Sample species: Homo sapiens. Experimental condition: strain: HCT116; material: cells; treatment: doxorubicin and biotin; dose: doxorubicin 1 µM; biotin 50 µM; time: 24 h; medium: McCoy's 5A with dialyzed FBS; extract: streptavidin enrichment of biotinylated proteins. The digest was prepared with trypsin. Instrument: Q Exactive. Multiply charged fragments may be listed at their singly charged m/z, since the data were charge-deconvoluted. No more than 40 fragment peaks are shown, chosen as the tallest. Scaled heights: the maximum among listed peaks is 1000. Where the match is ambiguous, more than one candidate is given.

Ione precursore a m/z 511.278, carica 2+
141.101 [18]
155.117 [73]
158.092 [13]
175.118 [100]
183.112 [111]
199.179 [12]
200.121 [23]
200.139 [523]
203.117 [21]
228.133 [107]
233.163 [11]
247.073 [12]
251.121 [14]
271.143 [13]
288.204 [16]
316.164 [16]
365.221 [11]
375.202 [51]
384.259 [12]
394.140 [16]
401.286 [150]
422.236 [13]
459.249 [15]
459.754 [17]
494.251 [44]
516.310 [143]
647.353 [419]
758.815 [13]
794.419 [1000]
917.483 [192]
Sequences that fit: {"NLFMDLLR": "very high"}
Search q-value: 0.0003 | Source protein: Nuclear pore complex protein Nup205 (NUP205, Q92621) | Protein positions: 861-868 | Species: Homo sapiens | Neutral mass: 1020.541 Da | Cleavage: one end was not made by the enzyme
Fragment assignments: y6 (794.419), a2 (200.139), y5 (647.353), y3 (401.286), y4 (516.310), b2 (228.133), y1 (175.118), b3 (375.202), internal FMD (394.140), y2 (288.204), y1-NH3 (158.092), y3-NH3 (384.259), internal MD (247.073)